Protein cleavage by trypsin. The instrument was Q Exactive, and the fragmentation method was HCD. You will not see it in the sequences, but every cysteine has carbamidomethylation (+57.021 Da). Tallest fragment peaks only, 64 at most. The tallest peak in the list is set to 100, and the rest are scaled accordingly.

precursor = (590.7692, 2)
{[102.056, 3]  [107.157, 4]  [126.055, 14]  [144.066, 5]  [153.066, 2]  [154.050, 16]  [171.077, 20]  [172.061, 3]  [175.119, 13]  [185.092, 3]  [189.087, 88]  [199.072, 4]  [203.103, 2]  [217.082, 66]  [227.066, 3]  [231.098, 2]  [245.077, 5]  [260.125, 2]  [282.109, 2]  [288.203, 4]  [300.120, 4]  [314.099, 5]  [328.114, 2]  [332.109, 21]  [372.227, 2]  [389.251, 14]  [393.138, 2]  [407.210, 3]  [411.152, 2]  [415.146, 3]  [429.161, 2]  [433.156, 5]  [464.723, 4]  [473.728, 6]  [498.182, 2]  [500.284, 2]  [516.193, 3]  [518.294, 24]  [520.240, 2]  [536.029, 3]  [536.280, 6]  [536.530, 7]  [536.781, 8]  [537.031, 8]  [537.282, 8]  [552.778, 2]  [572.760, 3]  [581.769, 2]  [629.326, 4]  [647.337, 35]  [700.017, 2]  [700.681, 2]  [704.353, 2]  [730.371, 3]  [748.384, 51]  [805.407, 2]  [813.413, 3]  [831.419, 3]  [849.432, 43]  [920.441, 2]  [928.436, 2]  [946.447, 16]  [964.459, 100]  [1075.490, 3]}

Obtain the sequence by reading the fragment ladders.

The neutral mass is 1179.524 Da for the 2+ precursor at m/z 590.7692.

y ions in order from the C-terminus, measured from water plus a proton (19.018):
y1 175.119: +156.101 = R
y2 288.203: +113.084 = L/I
y3 389.251: +101.048 = T
y4 518.294: +129.043 = E
y5 647.337: +129.043 = E
y6 748.384: +101.047 = T
y7 849.432: +101.048 = T
y8 964.459: +115.027 = D
Last y ion to whole peptide (MH+): 216.07 = a mass that would fit D + T, or E + S

Beginning at a proton (1.007), read the b ions from the N-terminus:
b2 217.082: +216.075 = a mass that would fit D + T, or E + S
b3 332.109: +115.027 = D
b4 433.156: +101.047 = T

Putting the steps together: [216.075]DTTEETLR. This is not a full sequence. Leu and Ile weigh the same, so both are written L.

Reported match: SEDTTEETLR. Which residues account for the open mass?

216.075: SE, 216.075 by calculation
Its calculated mass is 1179.526 Da, and the precursor gives 1179.524.

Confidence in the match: very high
Fragment ions: 102.056 -> imm(E); 175.119 -> y1+; 185.092 -> int(TT-H2O); 189.087 -> a2+; 199.072 -> b2-H2O+; 203.103 -> int(TT); 217.082 -> b2+; 227.066 -> int(ED-H2O); 231.098 -> int(TE); 245.077 -> int(ED); 288.203 -> y2+; 314.099 -> b3-H2O+; 332.109 -> b3+; 372.227 -> y3-NH3+; 389.251 -> y3+; 415.146 -> b4-H2O+; 433.156 -> b4+; 473.728 -> y8-H2O++; 500.284 -> y4-H2O+; 516.193 -> b5-H2O+; 518.294 -> y4+; 581.769 -> prec-H2O++; 629.326 -> y5-H2O+; 647.337 -> y5+; 730.371 -> y6-H2O+; 748.384 -> y6+; 831.419 -> y7-H2O+; 849.432 -> y7+; 946.447 -> y8-H2O+; 964.459 -> y8+; 1075.490 -> y9-H2O+